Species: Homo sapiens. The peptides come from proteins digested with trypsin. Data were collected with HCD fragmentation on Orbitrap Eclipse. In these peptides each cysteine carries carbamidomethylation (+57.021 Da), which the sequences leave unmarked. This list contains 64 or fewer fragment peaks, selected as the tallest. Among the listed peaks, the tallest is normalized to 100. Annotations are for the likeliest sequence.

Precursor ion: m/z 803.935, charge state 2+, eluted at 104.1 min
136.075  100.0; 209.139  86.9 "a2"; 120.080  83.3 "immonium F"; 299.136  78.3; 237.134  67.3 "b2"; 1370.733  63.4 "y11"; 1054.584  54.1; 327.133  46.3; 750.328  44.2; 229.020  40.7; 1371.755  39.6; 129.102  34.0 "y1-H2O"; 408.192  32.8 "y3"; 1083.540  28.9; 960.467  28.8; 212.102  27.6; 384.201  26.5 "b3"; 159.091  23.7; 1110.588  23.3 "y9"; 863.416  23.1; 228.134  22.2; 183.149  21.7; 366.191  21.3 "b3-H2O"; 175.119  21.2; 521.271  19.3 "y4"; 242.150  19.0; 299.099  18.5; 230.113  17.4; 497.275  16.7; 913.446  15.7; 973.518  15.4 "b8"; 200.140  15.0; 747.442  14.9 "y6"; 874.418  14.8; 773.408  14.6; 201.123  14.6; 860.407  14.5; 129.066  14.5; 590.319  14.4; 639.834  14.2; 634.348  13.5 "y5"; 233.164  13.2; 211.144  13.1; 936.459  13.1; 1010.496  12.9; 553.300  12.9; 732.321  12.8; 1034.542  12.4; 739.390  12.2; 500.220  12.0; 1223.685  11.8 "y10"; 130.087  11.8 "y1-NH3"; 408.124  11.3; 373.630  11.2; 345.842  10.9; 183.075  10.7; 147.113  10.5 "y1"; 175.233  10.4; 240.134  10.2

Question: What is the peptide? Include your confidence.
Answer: HVFLFTDLLLCTK
Conf.: 99%

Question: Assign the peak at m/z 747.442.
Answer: You are looking at y6 at m/z 747.442, which corresponds to the last 6 residues (LLLCTK), charge 1+.

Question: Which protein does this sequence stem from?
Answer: Breakpoint cluster region protein (BCR, P11274), residues 727 to 739.

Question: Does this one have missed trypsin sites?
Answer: No missed cleavages.

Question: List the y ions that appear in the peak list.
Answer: y1, y3, y4, y5, y6, y9, y10 and y11.